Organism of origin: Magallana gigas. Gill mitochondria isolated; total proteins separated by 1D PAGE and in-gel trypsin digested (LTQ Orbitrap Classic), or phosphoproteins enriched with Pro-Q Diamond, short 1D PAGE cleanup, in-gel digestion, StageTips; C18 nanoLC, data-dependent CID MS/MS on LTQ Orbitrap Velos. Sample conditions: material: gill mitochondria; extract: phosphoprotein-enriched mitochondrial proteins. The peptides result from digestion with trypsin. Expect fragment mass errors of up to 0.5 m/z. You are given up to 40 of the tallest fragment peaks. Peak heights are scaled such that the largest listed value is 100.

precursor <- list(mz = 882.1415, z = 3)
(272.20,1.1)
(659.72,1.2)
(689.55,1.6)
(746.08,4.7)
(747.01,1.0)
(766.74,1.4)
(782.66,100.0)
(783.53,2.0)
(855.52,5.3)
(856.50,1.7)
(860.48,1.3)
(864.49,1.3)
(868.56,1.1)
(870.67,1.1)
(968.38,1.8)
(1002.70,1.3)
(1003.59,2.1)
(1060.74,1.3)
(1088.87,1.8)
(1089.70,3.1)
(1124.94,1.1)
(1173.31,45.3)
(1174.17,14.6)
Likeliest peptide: WLPAGDAMLQMIVIHLPSPVTAQR
Assignment confidence: 90%
Other candidates: n/a
Modifications: none; Matched intensity: 77%; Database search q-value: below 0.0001; Observed mass: 2643.403 Da; Stretches of unproven order: W1-L2, P3-L16, P17-R24
Fragment annotation:
ion	m/z
y22^3+	782.66
y8	855.52
y8 M+1	856.50
y22^2+	1173.31